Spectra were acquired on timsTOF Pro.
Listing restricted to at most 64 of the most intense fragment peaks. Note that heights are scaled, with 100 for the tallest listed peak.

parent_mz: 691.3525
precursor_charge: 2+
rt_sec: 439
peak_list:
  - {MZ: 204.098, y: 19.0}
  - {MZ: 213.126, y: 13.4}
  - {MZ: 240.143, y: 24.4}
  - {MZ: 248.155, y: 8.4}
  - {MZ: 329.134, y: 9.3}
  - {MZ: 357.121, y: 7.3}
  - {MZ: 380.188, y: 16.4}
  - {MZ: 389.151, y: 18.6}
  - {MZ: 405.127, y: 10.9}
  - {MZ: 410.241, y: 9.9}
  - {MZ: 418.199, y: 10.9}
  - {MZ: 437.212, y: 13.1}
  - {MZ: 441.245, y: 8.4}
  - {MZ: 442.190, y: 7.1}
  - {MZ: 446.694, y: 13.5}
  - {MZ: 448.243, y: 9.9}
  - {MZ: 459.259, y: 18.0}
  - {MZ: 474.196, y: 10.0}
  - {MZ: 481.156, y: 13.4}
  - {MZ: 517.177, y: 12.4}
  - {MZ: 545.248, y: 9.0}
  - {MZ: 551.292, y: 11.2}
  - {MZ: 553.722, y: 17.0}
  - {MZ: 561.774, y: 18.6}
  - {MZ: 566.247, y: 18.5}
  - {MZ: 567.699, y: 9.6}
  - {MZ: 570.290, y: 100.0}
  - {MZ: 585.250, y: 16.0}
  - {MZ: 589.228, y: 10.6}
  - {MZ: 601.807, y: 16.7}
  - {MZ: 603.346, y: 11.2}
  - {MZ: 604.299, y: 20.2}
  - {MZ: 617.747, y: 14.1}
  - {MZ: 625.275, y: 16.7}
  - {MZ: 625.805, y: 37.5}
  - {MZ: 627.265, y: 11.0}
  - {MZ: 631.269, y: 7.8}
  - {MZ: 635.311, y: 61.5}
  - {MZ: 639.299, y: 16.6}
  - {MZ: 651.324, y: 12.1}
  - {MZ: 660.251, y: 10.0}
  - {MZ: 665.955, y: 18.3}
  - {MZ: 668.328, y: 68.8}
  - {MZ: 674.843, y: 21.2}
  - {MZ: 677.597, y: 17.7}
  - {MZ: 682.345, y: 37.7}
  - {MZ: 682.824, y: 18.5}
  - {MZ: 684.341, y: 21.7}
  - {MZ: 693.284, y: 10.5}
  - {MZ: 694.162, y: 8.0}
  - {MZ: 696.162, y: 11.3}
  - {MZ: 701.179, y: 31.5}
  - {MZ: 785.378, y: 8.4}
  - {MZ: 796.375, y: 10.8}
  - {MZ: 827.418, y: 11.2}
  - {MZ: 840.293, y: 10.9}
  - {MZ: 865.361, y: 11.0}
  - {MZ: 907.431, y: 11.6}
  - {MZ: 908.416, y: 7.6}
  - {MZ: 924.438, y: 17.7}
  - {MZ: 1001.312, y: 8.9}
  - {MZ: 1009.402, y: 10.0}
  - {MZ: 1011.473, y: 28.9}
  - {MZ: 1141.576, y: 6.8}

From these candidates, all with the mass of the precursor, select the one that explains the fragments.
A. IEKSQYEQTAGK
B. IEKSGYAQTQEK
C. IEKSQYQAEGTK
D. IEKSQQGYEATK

D, namely IEKSQQGYEATK. b and y ions matched to peaks: 4 for A, 3 for B, 4 for C and 6 for D.

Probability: 0.99
What each peak is: 448.243 [y4], 561.774 [y10-NH3 2+], 570.290 [y10 2+], 625.805 [y11-H2O 2+], 668.328 [y6], 682.345 [prec-H2O 2+], 796.375 [y7], 907.431 [y8-NH3], 924.438 [y8], 1011.473 [y9]